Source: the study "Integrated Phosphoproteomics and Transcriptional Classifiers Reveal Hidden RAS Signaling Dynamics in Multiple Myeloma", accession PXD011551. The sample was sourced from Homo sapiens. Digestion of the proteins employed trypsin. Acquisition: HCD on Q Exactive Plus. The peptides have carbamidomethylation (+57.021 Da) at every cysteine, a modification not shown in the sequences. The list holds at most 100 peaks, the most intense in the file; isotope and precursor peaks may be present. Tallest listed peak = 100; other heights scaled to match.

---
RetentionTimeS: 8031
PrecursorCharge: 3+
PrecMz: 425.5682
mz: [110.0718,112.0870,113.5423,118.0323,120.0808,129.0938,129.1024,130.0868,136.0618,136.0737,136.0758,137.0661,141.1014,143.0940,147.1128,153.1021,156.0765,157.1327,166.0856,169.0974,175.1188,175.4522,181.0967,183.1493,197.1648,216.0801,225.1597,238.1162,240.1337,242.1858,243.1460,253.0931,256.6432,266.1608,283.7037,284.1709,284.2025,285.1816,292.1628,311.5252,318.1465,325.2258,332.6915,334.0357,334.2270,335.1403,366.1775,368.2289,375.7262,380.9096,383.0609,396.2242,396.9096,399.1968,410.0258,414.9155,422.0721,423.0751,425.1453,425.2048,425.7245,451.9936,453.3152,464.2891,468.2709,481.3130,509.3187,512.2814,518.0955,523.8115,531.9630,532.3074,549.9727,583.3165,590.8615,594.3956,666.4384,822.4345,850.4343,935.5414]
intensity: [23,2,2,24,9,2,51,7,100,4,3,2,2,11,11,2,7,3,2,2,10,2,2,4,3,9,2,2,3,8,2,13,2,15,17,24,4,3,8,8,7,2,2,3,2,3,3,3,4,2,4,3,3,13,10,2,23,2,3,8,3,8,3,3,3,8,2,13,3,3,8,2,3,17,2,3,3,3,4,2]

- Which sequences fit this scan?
  1. IKLS[+79.9663]GLALDHK (confidence 99%)

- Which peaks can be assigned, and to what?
  y1: 147.1128
y2: 284.1709
y3: 399.1968
y4: 512.2814
y4^2: 256.6432
y5: 583.3165
y5^2: 292.1628
b2: 242.1858
y1-H2O: 129.1024
y1-NH3: 130.0868
y2-H2O: 266.1608
y9-H3PO4^2: 468.2709
b2-NH3: 225.1597
b5-H3PO4: 481.3130
b6-H3PO4: 594.3956
int. LDH: 366.1775
imm. H: 110.0718

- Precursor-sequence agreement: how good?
  theoretical_mz=425.5671; error=+2.5 ppm.

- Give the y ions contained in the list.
  y1, y2, y3, y4 and y5.

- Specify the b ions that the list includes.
  b2.